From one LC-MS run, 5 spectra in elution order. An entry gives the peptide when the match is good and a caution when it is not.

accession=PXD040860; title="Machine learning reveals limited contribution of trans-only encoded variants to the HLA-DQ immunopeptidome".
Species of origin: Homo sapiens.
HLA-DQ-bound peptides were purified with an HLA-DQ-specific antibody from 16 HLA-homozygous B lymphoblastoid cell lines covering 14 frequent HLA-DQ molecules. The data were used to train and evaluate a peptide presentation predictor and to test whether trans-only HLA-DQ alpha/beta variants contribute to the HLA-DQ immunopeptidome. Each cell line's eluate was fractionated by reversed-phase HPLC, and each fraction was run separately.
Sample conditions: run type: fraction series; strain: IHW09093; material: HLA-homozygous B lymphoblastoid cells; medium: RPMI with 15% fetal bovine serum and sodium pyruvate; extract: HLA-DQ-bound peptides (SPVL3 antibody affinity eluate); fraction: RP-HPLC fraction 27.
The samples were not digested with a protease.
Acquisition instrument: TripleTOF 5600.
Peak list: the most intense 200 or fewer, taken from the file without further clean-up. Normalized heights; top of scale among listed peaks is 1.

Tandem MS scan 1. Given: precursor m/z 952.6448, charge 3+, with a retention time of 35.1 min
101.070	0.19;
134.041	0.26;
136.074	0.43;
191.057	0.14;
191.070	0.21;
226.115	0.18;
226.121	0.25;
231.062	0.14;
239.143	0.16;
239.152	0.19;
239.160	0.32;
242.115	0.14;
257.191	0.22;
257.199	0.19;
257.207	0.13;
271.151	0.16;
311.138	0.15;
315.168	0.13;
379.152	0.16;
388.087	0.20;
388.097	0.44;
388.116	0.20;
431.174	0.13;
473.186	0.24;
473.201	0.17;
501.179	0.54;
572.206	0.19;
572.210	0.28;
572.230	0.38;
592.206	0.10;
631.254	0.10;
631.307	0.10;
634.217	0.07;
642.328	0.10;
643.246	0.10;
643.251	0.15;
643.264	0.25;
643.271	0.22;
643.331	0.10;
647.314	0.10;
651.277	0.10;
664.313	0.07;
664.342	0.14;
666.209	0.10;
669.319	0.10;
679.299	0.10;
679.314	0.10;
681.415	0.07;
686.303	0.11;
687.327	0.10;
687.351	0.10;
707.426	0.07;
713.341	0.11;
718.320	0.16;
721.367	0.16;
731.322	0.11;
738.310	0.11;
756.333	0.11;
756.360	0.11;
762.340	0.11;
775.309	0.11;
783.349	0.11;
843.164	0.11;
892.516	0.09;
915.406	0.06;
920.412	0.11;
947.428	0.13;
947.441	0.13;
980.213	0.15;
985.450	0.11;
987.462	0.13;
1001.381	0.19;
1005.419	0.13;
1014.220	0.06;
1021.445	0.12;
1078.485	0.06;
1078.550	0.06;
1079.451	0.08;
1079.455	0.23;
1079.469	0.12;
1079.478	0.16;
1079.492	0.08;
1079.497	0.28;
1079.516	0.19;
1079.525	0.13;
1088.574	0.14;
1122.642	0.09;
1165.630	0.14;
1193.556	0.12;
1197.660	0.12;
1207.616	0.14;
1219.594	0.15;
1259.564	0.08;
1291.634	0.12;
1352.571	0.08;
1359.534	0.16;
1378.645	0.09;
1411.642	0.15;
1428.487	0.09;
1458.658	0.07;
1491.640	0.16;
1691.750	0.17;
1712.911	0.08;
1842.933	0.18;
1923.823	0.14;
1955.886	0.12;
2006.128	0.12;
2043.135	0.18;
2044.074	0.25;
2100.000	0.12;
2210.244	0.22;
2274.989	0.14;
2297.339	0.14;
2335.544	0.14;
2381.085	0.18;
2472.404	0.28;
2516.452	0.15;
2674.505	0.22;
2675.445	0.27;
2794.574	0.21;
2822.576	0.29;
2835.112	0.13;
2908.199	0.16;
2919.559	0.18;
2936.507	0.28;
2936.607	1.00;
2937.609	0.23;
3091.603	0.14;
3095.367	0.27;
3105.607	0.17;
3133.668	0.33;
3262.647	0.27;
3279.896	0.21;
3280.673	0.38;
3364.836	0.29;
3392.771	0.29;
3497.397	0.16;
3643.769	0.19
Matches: unidentified

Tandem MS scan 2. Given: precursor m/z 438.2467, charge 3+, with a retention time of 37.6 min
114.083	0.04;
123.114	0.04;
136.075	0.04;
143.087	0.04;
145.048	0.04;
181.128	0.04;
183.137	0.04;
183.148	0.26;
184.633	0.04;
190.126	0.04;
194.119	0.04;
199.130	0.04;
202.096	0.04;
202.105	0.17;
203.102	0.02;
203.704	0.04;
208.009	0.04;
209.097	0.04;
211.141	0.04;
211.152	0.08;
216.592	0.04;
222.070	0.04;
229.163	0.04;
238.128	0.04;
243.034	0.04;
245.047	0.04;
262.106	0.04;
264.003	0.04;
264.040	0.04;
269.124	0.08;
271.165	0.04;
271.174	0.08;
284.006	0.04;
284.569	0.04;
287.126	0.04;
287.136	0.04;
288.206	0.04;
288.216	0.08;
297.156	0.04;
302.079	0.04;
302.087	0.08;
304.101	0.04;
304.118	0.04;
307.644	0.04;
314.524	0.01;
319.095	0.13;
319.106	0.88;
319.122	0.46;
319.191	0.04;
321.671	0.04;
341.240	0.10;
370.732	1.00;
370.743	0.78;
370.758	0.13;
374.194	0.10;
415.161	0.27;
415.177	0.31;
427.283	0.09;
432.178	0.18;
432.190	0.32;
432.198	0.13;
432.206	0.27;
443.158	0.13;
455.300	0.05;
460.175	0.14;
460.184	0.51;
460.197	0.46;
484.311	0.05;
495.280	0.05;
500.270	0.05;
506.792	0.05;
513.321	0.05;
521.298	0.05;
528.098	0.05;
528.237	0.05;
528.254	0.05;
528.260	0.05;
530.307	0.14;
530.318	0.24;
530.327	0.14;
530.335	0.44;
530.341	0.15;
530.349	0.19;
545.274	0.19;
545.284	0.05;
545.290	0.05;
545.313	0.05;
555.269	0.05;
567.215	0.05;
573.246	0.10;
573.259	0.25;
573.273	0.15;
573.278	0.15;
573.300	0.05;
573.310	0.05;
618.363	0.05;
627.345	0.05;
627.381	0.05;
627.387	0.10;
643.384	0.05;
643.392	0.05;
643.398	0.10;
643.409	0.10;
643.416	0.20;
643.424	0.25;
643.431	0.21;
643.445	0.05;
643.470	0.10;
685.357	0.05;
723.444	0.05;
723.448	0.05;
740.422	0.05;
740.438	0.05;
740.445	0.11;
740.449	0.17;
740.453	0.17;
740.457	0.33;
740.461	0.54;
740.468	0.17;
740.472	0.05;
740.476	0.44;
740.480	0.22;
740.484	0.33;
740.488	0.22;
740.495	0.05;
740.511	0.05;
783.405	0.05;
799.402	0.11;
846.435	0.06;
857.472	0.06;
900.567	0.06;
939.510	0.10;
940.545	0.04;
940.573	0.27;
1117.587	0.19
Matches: not identified

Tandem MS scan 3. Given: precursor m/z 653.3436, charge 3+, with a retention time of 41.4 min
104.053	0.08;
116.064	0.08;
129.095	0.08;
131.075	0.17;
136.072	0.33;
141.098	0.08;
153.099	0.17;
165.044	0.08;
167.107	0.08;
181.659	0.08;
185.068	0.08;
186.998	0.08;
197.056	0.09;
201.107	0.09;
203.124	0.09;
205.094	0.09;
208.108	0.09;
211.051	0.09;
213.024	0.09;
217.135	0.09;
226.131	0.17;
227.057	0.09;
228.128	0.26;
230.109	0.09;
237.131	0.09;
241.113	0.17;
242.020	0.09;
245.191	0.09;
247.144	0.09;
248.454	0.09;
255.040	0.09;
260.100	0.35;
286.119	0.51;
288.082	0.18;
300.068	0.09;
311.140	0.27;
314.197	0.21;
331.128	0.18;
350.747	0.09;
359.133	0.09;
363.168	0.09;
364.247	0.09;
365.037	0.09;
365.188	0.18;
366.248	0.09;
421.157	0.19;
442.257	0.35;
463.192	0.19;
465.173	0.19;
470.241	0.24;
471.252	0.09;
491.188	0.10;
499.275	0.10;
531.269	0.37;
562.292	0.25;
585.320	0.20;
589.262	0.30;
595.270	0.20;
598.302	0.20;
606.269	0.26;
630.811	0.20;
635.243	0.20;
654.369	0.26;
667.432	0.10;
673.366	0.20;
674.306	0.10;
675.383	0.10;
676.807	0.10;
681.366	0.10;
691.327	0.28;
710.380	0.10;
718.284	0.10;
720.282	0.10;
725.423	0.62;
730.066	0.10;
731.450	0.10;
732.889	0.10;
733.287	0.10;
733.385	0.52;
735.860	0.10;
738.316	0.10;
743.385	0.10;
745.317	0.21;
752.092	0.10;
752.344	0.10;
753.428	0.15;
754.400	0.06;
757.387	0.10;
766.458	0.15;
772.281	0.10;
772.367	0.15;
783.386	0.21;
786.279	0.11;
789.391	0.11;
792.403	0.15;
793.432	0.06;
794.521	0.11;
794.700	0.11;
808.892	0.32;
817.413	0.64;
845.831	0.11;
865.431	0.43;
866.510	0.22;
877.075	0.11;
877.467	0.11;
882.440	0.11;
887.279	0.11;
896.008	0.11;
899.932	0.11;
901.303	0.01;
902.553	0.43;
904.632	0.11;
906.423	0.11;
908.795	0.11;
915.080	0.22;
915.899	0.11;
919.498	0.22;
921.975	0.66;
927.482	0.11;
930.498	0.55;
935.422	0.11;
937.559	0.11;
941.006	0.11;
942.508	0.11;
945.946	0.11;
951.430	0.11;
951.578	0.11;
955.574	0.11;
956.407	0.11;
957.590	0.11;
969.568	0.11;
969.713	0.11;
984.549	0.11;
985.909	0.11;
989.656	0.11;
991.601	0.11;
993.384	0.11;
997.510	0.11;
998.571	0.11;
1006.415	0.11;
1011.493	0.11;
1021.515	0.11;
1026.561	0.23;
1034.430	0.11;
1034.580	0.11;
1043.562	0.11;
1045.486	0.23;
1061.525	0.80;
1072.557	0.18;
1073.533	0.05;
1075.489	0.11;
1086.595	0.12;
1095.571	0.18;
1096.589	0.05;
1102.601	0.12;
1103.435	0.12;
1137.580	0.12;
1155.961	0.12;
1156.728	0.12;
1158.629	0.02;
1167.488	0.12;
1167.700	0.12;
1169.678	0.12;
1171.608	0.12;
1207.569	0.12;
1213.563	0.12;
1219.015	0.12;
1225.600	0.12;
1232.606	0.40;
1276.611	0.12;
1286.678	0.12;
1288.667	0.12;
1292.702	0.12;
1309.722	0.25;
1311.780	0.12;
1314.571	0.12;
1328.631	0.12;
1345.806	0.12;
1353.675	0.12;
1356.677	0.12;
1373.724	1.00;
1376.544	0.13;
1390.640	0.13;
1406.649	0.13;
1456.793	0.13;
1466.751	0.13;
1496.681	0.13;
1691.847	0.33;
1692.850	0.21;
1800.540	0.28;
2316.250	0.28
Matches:
#1 M(ox)RMATPLLMQALPMGALP (0.55)
#2 MRM(ox)ATPLLMQALPMGALP (0.35)
Too few site-determining ions to place the modification firmly.
Annotation, assuming the first: b12 (1373.724); b9 (1061.525); b17++ (921.975); b7 (817.413); b8 (930.498); int(PMG) (286.119); b16++ (865.431); b9++ (531.269); b5-H2O (589.262); int(PLLMQA) (654.369); b12-CH4SO (1309.722); int(PMGAL) (470.241); b11++ (630.811); y6 (585.320); b14-H2O++ (792.403); b12-NH3 (1356.677); b10-H2O (1171.608); y10-NH3 (1011.493); b13++ (735.860); int(PMGAL) isotope (471.252); immonium M (104.053)

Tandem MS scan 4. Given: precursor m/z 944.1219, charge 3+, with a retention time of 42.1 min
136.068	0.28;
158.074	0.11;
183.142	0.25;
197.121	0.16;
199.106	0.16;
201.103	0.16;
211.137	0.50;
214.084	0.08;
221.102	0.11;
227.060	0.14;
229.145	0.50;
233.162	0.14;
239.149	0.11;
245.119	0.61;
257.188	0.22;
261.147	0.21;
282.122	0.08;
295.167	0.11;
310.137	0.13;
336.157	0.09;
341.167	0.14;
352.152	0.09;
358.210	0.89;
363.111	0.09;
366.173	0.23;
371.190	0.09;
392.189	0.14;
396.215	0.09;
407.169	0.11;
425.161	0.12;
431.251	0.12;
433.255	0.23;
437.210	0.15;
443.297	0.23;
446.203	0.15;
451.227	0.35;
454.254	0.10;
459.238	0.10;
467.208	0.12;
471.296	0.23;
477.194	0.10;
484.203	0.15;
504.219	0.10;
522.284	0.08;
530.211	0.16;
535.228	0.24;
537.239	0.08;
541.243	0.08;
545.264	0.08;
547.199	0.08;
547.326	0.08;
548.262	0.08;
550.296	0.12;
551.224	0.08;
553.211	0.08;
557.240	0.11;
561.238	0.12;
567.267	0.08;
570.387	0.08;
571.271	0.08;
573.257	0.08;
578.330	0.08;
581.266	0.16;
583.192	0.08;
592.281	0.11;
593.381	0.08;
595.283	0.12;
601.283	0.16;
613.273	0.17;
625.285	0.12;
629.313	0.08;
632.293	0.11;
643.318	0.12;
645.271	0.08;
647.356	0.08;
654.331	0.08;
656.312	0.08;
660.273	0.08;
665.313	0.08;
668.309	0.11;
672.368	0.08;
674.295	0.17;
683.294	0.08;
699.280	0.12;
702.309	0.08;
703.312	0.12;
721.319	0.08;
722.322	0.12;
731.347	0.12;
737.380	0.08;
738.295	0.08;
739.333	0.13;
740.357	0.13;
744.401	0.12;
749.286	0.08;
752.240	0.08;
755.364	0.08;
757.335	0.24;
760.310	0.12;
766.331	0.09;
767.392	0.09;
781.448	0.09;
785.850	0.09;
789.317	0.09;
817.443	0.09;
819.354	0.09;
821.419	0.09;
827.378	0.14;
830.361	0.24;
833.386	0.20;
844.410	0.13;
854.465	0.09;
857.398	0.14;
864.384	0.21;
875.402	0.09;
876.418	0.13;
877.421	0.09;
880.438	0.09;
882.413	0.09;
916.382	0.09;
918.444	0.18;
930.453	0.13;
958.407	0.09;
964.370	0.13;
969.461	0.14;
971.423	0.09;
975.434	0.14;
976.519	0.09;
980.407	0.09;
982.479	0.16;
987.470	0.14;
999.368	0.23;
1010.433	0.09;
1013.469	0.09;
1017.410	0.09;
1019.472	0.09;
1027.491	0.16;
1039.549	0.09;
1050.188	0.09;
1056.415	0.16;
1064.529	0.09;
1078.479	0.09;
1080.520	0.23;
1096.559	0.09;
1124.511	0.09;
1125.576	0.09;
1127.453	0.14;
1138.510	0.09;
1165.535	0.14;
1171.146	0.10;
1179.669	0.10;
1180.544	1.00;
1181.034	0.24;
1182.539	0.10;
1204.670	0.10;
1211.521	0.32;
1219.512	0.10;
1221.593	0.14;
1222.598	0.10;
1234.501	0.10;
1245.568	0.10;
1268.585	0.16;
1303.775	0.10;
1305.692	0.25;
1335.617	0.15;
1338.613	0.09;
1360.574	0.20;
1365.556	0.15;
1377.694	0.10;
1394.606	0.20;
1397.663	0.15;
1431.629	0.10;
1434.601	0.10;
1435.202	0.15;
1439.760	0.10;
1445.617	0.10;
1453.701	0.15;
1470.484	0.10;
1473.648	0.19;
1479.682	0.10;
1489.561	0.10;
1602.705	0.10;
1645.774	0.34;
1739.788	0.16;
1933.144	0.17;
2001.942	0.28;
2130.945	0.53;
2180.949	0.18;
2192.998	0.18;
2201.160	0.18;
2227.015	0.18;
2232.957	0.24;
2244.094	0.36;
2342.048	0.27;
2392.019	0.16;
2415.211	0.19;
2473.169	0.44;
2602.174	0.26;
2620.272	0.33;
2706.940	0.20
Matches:
#1 LPFLPSTEDVYDCRVEHWGLDEPL (0.70)
Annotation: y20++ (1180.544); b3 (358.210); b2 (211.137); b21 (2473.169); y22 (2620.272); b17 (2001.942); y20-H2O (2342.048); b22 (2602.174); a2 (183.142); y20++ isotope (1181.034); b4 (471.296); int(VEH) (366.173); a4 (443.297); b19-H2O (2227.015); int(PSTED) (530.211); b9-H2O (982.479); y12 (1453.701); y14-H2O++ (857.398); y6 (643.318); b12 (1377.694); y9++ (548.262); int(RVEH) (522.284)

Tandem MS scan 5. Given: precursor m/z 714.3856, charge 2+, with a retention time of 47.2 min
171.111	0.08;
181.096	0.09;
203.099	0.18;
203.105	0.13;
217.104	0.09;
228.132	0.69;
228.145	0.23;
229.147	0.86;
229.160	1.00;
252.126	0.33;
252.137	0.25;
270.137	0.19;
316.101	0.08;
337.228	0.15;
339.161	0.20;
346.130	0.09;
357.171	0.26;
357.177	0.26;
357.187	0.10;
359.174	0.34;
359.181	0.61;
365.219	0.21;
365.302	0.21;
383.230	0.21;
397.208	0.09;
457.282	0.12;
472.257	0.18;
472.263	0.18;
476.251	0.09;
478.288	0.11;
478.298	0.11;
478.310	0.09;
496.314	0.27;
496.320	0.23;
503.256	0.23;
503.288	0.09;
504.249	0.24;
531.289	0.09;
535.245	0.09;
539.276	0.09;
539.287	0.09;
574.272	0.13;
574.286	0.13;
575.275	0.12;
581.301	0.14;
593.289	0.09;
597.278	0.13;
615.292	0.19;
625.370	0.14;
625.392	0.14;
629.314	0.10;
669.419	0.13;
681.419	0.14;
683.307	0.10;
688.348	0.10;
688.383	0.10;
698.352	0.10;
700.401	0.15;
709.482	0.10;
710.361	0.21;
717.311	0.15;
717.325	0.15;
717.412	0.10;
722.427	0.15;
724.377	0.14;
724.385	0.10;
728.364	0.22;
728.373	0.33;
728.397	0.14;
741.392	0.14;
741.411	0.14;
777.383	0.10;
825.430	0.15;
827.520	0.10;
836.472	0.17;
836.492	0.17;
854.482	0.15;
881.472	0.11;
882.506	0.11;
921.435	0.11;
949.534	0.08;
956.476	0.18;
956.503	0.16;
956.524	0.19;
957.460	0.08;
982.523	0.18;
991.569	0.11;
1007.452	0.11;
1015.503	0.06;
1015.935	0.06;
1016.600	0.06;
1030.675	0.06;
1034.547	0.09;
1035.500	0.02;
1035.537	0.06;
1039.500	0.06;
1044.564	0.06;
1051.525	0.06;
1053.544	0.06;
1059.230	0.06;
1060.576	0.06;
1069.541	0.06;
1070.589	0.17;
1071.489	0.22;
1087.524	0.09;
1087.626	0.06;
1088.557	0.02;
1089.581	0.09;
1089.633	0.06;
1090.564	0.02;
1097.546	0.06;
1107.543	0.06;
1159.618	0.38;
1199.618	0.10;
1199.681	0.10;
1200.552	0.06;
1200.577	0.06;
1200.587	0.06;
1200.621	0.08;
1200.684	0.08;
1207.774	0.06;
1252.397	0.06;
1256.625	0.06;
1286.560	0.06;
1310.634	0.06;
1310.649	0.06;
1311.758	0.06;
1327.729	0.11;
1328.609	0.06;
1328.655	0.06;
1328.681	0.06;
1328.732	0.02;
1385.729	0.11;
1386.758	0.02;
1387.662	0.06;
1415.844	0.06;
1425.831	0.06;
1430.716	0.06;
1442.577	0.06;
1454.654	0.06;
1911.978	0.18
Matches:
#1 INMLPATIICEPI (0.95)
Annotation: y2 (229.160); b2 (228.132); b3 (359.174); b4 (472.257); b8-H2O (836.472); b10 (1070.589); y9 (956.503); b8 (854.482); b7 (741.392); b7-NH3 (724.377); y5 (574.286); b11 (1199.618); b9-H2O (949.534); b10-NH3 (1053.544)